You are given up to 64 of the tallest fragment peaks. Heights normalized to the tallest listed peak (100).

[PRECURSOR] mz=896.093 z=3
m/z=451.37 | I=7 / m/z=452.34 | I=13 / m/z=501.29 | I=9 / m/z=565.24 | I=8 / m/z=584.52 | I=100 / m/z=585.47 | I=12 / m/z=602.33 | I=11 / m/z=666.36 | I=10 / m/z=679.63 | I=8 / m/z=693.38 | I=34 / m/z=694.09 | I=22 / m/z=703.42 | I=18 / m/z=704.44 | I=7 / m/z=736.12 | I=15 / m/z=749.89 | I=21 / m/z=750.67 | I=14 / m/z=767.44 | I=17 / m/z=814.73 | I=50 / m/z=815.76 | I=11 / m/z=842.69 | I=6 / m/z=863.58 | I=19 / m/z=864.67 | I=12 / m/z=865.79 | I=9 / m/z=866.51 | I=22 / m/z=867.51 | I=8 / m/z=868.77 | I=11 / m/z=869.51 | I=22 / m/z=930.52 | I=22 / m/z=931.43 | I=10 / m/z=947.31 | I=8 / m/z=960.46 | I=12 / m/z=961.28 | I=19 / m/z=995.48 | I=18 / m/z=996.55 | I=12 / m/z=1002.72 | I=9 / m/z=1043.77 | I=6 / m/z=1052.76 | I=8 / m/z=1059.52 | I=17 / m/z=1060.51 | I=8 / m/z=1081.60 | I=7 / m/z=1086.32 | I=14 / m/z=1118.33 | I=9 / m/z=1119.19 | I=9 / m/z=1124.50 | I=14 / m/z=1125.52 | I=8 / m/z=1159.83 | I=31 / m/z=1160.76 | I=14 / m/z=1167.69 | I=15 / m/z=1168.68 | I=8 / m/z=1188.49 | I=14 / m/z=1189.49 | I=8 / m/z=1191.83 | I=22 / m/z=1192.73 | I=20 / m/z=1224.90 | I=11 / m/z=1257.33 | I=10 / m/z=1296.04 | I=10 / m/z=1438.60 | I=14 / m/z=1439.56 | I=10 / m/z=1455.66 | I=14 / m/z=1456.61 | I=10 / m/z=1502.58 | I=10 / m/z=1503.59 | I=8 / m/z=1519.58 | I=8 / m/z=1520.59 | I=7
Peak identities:
y5: 565.24
y6: 666.36
y7: 767.44
y8: 930.52
y9: 1059.52
y10: 1188.49
y12: 1519.58
y18 2+: 1118.33
b1: 452.34
b4: 842.69
b7: 1167.69
b7 2+: 584.52
b8 2+: 693.38
b9 2+: 749.89
b10 2+: 814.73
b12 2+: 960.46
b6 or b14-H2O 2+: 1052.76
y8 isotope: 931.43
y9 isotope: 1060.51
b7 isotope: 1168.68
y10 isotope: 1189.49
y12 isotope: 1520.59
Hits:
  [iTRAQ8plex]-FYRAPIDW[Dioxidation]IEEYTTGM[Oxidation]ADR, good, 90%
Calculated mass: 2685.2688 Da | Bonds covered: 10 of 18 | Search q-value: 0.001 | Protein: Alpha-1,3/1,6-mannosyltransferase ALG2 (Alg2, A6KJG8) | Position in protein: 154-172 | Order not fixed by the main ion series: Y2-A4, P5-D7, G15-R19

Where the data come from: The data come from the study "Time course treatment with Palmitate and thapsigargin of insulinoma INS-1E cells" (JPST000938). Origin (species): Rattus rattus. Recorded for this sample: material: INS-1E insulinoma cells; strain: INS-1E. The digestion used trypsin. Precursors were fragmented using CID; instrument: LTQ Orbitrap Velos. Expect fragment mass errors of up to 0.5 m/z.